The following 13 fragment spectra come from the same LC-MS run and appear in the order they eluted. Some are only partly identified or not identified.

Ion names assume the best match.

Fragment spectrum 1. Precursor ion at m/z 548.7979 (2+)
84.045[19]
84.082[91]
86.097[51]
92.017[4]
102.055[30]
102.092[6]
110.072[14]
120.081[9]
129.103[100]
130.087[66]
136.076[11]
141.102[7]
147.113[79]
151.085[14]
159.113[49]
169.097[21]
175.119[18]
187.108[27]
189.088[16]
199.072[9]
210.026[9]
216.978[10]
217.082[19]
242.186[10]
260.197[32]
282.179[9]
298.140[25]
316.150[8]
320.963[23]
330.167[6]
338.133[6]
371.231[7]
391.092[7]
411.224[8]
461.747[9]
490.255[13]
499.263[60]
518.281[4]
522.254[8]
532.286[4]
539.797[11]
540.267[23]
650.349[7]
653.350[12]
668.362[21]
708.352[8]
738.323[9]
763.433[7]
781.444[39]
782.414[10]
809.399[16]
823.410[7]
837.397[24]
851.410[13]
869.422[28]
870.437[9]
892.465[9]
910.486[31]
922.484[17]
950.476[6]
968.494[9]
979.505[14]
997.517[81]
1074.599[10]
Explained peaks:
147.113: y1 +K
260.197: y2 +L
411.224: y3 +E(na)
540.267: y4 +E
668.362: y5 +K
781.444: y6 +L
910.486: y7 +E
997.517: y8 +S
499.263: y8^2+
187.108: b2 +VS
316.150: b3 +E
837.397: b7
950.476: b8 +L
129.103: y1-H2O
130.087: y1-NH3
242.186: y2-H2O
522.254: y4-H2O
650.349: y5-H2O
763.433: y6-H2O
979.505: y8-H2O
490.255: y8-H2O^2+
169.097: b2-H2O
298.140: b3-H2O
159.113: a2
809.399: a7
922.484: a8
539.797: precursor-H2O^2+
189.088: SE-CO internal
199.072: SE-H2O internal
217.082: SE internal
330.167: SEL internal
371.231: ELK internal
84.045: Imm-E-H2O
84.082: Imm-K-NH3
86.097: Imm-L/I
102.055: Imm-E
Interpretation: VSELKEELK + a sodium ion in place of a proton (+21.982 Da) (site open)
Assignment confidence: 0.90
From protein: Heterogeneous nuclear ribonucleoprotein U (HNRNPU, Q00839); Species: Homo sapiens

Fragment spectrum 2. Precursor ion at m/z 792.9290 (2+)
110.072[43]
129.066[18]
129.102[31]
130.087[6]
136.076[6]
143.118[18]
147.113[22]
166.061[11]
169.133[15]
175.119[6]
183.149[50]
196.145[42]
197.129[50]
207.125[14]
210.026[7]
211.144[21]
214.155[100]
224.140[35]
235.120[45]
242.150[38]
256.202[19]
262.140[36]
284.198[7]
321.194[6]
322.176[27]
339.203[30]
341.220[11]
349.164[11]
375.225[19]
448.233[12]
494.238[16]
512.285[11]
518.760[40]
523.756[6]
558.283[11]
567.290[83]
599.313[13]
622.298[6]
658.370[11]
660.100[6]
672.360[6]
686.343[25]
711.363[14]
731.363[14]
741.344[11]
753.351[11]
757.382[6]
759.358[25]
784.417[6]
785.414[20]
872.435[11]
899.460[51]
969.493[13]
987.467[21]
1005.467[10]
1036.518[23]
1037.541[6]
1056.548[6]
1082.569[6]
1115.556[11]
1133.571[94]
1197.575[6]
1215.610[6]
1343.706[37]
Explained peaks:
147.113: y1 +K
262.140: y2 +D
375.225: y3 +L
512.285: y4 +H
599.313: y5 +S
686.343: y6 +S
785.414: y7 +V
899.460: y8 +N
1036.518: y9 +H
518.760: y9^2+
1133.571: y10 +P
567.290: y10^2+
1343.706: y12 +PL
672.360: y12^2+
242.150: b2 +QL
339.203: b3 +P
129.102: y1-H2O
130.087: y1-NH3
1115.556: y10-H2O
558.283: y10-H2O^2+
224.140: b2-H2O
321.194: b3-H2O
322.176: b3-NH3
1056.548: b10-NH3
711.363: b13-NH3^2+
214.155: a2
784.417: precursor-NH3^2+
183.149: LP-CO internal
207.125: PH-CO internal
211.144: LP internal
235.120: PH internal
349.164: PHN internal
448.233: PHNV internal
622.298: PHNVSS internal
658.370: PLPHNV internal
110.072: Imm-H
Interpretation: QLPLPHNVSSHLDK
Assignment confidence: 0.99
From protein: Hypoxia-inducible factor 1-alpha (HIF1A, Q16665); Species: Homo sapiens; Cleavage: one end was not made by the enzyme; Order taken from the database: Q1-L2

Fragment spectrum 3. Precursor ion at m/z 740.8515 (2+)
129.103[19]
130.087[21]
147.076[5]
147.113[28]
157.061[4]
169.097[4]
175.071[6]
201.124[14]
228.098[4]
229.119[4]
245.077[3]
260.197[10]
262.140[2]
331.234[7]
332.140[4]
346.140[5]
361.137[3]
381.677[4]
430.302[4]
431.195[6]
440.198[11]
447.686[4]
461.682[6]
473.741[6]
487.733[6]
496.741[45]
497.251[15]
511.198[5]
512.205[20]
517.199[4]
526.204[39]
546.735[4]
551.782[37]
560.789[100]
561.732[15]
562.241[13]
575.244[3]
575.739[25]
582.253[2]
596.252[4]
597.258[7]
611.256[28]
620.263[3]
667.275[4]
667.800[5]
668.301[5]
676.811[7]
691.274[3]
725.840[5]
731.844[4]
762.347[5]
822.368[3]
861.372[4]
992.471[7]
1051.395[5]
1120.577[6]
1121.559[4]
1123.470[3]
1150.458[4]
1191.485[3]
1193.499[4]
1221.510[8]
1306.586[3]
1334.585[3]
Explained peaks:
147.113: y1 +K
260.197: y2 +L
331.234: y3 +A
430.302: y4 +V
1120.577: y10
560.789: y10^2+
175.071: b2 +SS
361.137: b4 +AD
1051.395: b10
1150.458: b11 +V
1221.510: b12 +A
1334.585: b13 +L
129.103: y1-H2O
130.087: y1-NH3
822.368: y7-NH3
551.782: y10-H2O^2+
157.061: b2-H2O
228.098: b3-H2O
147.076: a2
731.844: precursor-H2O^2+
169.097: PA internal
691.274: PALNQE(ca) internal
Interpretation: SSADPALNQEVALK + a calcium ion in place of two protons (+37.947 Da) (site open)
Assignment confidence: 0.40
Could also be: anything else (confidence 0.60)

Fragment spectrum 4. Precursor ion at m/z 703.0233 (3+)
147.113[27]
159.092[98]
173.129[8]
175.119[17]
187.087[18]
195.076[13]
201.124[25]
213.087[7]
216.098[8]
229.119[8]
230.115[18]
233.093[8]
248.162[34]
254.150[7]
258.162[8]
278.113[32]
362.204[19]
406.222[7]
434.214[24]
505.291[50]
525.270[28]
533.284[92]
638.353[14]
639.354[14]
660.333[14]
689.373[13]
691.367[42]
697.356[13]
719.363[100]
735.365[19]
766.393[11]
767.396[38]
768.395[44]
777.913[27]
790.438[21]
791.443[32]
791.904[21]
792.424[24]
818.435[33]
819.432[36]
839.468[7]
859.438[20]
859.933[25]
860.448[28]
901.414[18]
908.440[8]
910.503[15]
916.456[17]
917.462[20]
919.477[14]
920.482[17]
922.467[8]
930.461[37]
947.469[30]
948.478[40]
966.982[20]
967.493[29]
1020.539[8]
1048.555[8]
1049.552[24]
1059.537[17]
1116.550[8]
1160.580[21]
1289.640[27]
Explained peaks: no assignments
Interpretation: unassigned

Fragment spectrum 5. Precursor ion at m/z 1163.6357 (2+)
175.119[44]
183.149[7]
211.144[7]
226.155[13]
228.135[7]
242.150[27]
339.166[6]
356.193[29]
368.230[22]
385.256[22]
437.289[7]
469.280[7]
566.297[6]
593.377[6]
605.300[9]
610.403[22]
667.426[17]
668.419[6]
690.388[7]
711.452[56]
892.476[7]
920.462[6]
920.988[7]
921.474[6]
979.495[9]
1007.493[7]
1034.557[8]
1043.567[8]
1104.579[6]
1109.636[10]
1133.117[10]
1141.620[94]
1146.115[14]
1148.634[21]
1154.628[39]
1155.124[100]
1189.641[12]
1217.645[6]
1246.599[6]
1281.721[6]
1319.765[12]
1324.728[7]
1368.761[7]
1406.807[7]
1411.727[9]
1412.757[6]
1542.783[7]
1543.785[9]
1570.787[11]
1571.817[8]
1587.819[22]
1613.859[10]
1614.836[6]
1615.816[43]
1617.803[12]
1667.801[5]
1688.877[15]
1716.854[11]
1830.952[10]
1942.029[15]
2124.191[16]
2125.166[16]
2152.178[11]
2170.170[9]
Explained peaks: no assignments
Interpretation: unknown

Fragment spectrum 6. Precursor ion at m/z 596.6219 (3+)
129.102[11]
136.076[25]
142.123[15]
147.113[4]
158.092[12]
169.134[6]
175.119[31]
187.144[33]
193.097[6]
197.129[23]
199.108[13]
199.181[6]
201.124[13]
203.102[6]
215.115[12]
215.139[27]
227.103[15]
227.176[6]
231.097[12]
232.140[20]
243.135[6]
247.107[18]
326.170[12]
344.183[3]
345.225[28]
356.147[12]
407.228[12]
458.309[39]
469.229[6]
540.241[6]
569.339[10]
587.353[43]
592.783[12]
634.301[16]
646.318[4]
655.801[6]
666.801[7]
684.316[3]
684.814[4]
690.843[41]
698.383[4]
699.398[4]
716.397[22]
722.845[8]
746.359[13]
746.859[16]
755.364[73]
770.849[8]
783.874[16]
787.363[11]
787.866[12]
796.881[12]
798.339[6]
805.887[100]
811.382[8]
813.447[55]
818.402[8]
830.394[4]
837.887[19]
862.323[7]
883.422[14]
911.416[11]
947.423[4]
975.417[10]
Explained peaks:
175.119: y1 +R
232.140: y2 +G
345.225: y3 +L
458.309: y4 +L
587.353: y5 +E
716.397: y6 +E
813.447: y7 +P
407.228: y7^2+
592.783: y10^2+ +GYE(na)
722.845: y12^2+ +LM(ox)
787.363: y13^2+ +E
837.887: y14^2+ +T
215.139: b2 +IT
344.183: b3 +E
975.417: b8
158.092: y1-NH3
215.115: y2-NH3
569.339: y5-H2O
698.383: y6-H2O
690.843: y12-CH4SO^2+
755.364: y13-CH4SO^2+
805.887: y14-CH4SO^2+
197.129: b2-H2O
326.170: b3-H2O
911.416: b8-CH4SO
187.144: a2
947.423: a8
199.108: PE-CO internal
199.181: LL-CO internal
203.102: TE-CO internal
227.103: PE internal
227.176: LL internal
231.097: TE internal
243.135: EL internal
356.147: PEE internal
469.229: PEEL internal
136.076: Imm-Y
787.866: y13^2+ 13C
Interpretation: ITELM(ox)GYEPEELLGR and a sodium ion in place of a proton (+21.982 Da), position not fixed by the fragments
Assignment confidence: 0.90
From protein: Hypoxia-inducible factor 1-alpha (HIF1A, Q16665); Species: Homo sapiens

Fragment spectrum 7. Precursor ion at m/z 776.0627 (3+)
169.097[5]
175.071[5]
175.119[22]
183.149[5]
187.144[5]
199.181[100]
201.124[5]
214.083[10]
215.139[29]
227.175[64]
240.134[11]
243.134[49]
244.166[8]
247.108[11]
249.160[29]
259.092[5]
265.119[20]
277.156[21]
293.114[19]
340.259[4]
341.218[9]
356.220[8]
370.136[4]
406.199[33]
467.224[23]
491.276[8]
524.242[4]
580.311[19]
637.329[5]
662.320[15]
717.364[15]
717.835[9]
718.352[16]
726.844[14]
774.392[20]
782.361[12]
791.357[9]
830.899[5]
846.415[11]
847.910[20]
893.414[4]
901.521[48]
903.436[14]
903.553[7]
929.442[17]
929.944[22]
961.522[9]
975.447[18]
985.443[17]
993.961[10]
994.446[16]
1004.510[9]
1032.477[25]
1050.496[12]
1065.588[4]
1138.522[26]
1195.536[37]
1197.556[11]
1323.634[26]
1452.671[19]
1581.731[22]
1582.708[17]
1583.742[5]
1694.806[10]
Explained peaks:
175.119: y1 +R
467.224: y3 +YE
580.311: y4 +L
774.392: y5 +H(cam)
903.436: y6 +E
1032.477: y7 +E
1195.536: y8 +Y
1323.634: y9 +K
662.320: y9^2+
1452.671: y10 +E
726.844: y10^2+
1581.731: y11 +E
791.357: y11^2+
1694.806: y12 +L
847.910: y12^2+
929.442: y13^2+ +Y
993.961: y14^2+ +E
1050.496: y15^2+ +L
227.175: b2 +LL
340.259: b3 +L
717.835: y10-H2O^2+
782.361: y11-H2O^2+
985.443: y14-NH3^2+
199.181: a2
215.139: LE-CO internal
243.134: LE internal
249.160: YL-CO internal
259.092: EE internal
265.119: EY-CO internal
277.156: YL internal
293.114: EY internal
356.220: LLE internal
406.199: LEY internal
929.944: y13^2+ 13C
Interpretation: LLLEYLEEKYEEH(cam)LYER
Assignment confidence: 0.45
Could also be: LLLEYLEEKYEE(cam)HLYER (confidence 0.15); LLLEYLEEKYE(cam)EHLYER (confidence 0.10); anything else (confidence 0.30)

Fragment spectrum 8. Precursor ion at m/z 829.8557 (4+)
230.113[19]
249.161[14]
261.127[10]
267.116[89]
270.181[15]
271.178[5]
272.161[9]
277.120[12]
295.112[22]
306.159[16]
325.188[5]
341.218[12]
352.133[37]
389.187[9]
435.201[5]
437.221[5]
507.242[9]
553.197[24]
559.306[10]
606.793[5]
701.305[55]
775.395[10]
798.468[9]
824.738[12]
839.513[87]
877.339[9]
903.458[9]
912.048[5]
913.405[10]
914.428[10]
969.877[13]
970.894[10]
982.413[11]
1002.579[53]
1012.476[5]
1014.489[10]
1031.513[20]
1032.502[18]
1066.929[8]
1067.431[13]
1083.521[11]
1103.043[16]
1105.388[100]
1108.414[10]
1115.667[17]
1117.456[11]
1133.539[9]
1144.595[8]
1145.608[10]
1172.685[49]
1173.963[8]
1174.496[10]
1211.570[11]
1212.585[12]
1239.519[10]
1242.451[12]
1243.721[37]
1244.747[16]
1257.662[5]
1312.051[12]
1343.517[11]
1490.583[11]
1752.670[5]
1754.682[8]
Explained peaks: no assignments
Interpretation: none found

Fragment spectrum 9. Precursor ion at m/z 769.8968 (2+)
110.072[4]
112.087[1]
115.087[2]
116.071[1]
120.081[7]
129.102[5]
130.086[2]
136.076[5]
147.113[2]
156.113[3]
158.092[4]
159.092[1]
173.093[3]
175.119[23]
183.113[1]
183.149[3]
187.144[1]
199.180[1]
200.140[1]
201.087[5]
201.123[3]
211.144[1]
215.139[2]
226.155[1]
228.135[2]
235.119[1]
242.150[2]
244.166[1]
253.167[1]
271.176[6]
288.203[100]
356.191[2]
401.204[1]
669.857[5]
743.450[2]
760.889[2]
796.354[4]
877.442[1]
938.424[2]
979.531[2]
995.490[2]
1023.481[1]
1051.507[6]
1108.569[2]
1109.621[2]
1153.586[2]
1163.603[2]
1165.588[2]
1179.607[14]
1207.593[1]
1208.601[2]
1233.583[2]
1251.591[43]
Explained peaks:
175.119: y1 +R
288.203: y2 +I
669.857: y12^2+
201.087: b2 +AE
401.204: b4 +IS
796.354: b7 +MLE(na)
1023.481: b10 +GAV
1251.591: b12 +LD
158.092: y1-NH3
271.176: y2-NH3
877.442: y8-NH3
1208.601: y11-NH3
1233.583: b12-H2O
173.093: a2
995.490: a10
760.889: precursor-H2O^2+
183.113: IS-H2O internal
201.123: IS internal
228.135: GAV internal
112.087: Imm-R-NH3
Interpretation: AEISMLEGAVLDIR + a sodium ion in place of a proton (+21.982 Da) (site open)
Assignment confidence: 0.40
Could also be: anything else (confidence 0.60)

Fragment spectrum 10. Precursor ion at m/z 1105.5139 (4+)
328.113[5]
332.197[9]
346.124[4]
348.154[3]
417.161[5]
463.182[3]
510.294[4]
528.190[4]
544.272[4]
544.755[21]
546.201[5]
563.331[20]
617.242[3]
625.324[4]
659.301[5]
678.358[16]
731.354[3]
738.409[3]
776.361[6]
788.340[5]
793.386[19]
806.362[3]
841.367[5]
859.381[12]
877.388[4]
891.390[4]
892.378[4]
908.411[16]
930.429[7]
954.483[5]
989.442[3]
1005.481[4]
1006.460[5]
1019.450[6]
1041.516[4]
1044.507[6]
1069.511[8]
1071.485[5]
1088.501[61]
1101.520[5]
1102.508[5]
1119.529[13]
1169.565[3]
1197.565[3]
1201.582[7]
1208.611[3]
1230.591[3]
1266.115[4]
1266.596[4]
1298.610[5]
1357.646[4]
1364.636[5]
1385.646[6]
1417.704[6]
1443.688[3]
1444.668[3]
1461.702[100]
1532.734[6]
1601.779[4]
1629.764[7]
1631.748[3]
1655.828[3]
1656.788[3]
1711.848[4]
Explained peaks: no assignments
Interpretation: none found

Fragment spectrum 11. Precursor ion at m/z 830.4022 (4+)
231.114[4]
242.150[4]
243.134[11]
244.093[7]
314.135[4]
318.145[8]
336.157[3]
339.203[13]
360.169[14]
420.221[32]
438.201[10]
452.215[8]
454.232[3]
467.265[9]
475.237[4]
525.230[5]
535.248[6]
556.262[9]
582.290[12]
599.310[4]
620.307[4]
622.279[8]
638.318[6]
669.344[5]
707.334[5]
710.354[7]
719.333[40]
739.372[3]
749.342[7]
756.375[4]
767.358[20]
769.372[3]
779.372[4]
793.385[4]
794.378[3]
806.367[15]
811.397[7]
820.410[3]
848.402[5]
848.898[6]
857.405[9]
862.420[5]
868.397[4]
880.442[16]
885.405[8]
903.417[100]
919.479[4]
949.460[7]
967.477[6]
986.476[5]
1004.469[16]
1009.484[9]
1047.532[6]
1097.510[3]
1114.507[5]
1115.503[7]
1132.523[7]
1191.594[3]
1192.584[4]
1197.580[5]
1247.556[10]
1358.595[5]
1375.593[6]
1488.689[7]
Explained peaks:
420.221: y4
535.248: y5 +D
622.279: y6 +S
719.333: y7 +P
360.169: y7^2+
806.367: y8 +S
903.417: y9 +P
452.215: y9^2+
1004.469: y10 +T
1132.523: y11 +Q
1247.556: y12 +D
1488.689: y14 +IQ
857.405: y16^2+ +PQ
243.134: b2 +LE
454.232: b4 +PN
767.358: b7 +PES
880.442: b8 +L
1009.484: b9 +E
885.405: y9-H2O
1114.507: y11-H2O
1115.503: y11-NH3
1358.595: y13-NH3
848.402: y16-H2O^2+
848.898: y16-NH3^2+
749.342: b7-H2O
1191.594: b11-H2O
1192.584: b11-NH3
242.150: QI internal
244.093: QD internal
314.135: PES internal
318.145: SFT-H2O internal
336.157: SFT internal
339.203: PQI internal
438.201: EPNP internal
467.265: PQIQ internal
525.230: PNPES internal
556.262: PESLE internal
582.290: PQIQD internal
638.318: PNPESL internal
669.344: PESLEL internal
Interpretation: LEPNPESLELSFTM(ox)PQIQDQTPSPSDGSTR at M+1
Assignment confidence: 0.90
From protein: Hypoxia-inducible factor 1-alpha (HIF1A, Q16665); Species: Homo sapiens; Order taken from the database: L1-E2, P3-N4, P5-S7, L10-M14, P15-Q16, I17-Q18, G27-R30

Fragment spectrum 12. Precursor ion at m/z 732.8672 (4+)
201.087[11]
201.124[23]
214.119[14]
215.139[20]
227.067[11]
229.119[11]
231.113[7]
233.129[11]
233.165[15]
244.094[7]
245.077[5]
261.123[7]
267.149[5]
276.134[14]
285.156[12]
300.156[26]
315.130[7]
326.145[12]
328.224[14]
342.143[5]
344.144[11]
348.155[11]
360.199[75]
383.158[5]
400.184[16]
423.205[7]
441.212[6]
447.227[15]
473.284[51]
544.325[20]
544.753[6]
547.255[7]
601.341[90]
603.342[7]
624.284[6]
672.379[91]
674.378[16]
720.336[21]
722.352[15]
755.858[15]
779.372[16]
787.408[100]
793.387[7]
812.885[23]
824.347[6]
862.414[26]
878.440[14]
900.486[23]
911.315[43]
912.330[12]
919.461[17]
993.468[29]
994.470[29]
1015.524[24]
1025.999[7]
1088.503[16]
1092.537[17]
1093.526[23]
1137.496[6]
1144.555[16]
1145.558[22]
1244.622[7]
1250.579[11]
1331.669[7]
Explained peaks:
360.199: y3 +GQR
473.284: y4 +I
544.325: y5 +A
601.341: y6 +G
672.379: y7 +A
787.408: y8 +D
900.486: y9 +I
1015.524: y10 +D
720.336: y14^2+
755.858: y15^2+ +A
812.885: y16^2+ +N
862.414: y17^2+ +V
1025.999: y20^2+ +DVI
300.156: b3 +VAE
447.227: b4 +F
722.352: b6 +FQ
779.372: b7 +G
878.440: b8 +V
993.468: b9 +D
1092.537: b10 +V
201.087: AE internal
201.124: DI-CO internal
214.119: VN internal
229.119: DI internal
244.094: DAG internal
276.134: FQ internal
285.156: QGV internal
315.130: DAGA internal
344.144: DID internal
348.155: AEF internal
400.184: QGVD internal
423.205: FFQ internal
994.470: b9 13C
Interpretation: VAEFFQGVDVIVNASSVEDIDAGAIGQR + a sodium ion in place of a proton (+21.982 Da) (site open)
Assignment confidence: 0.90
From protein: Drebrin (DBN1, Q16643); Species: Homo sapiens

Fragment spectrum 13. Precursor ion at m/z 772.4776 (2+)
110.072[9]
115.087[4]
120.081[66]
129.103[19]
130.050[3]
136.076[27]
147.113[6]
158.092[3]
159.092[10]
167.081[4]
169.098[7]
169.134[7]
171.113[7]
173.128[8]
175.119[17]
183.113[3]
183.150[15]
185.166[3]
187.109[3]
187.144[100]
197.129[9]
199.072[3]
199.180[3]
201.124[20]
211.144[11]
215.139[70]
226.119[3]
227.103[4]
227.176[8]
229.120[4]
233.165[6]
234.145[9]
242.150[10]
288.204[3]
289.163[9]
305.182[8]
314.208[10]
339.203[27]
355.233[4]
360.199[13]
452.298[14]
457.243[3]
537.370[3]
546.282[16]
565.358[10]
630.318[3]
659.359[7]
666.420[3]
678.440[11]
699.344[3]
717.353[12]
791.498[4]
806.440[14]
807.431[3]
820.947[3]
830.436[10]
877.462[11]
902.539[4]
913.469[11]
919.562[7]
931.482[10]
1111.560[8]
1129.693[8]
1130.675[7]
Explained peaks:
147.113: y1 +K
234.145: y2 +S
305.182: y3 +A
791.498: y7
919.562: y8 +Q
1129.693: y10 +PL
565.358: y10^2+
215.139: b2 +TL
314.208: b3 +V
129.103: y1-H2O
902.539: y8-NH3
197.129: b2-H2O
187.144: a2
173.128: VT-CO internal
183.113: VT-H2O internal
183.150: PL-CO internal
199.180: LL-CO internal
201.124: VT internal
211.144: PL internal
227.176: LL internal
242.150: LQ internal
339.203: PLQ internal
355.233: LQL internal
120.081: Imm-F
Interpretation: TLVTPLQLLLFASK
Assignment confidence: 0.99
From protein: ATP-dependent RNA helicase A (DHX9, Q08211); Species: Homo sapiens; Cleavage: one end was not made by the enzyme; Order taken from the database: T1-L2, P5-L6, L8-F11

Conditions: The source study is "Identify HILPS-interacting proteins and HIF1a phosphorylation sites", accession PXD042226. The specimen is from Homo sapiens. Recorded for this sample: material: in vitro kinase reaction (recombinant GST-HIF1a); treatment: kinase: PLK1 K82R (kinase-dead control). Enzymatic digestion was performed using trypsin. Fragment spectra were generated by HCD and measured on Q Exactive.